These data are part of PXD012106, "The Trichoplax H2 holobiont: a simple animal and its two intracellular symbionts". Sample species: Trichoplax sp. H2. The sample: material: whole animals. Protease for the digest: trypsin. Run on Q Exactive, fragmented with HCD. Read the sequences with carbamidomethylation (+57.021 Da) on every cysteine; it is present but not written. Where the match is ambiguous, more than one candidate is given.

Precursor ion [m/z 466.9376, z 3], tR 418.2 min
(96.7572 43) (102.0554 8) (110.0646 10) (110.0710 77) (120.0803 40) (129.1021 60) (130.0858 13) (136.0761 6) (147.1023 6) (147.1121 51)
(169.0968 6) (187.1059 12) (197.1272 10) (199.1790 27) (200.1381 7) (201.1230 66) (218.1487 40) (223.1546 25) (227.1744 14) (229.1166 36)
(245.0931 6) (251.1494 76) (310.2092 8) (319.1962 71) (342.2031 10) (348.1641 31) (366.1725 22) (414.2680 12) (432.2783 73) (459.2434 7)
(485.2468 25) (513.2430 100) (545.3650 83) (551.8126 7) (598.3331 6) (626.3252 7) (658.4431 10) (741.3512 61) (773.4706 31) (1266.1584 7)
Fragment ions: Imm-H = 110.0710, Imm-F = 120.0803, y1-18 = 129.1021, y1-17 = 130.0858, y1 = 147.1121, int(IL-28) = 199.1790, y2-18 = 200.1381, y2-17 = 201.1230, y2 = 218.1487, a2 = 223.1546, int(IL) = 227.1744, int(LD) = 229.1166, b2 = 251.1494, y3 = 319.1962, int(LDI) = 342.2031, b3-18 = 348.1641, b3 = 366.1725, y4-18 = 414.2680, y4 = 432.2783, a4 = 485.2468, b4 = 513.2430, y5 = 545.3650, a5 = 598.3331, b5 = 626.3252, y6 = 658.4431, b6 = 741.3512, y7 = 773.4706
Peptide matches:
  HLDFLDILLTAK (prob. 0.99)
Mods: none
Share of listed intensity explained: 89%
Order not fixed by the main ion series: H1-L2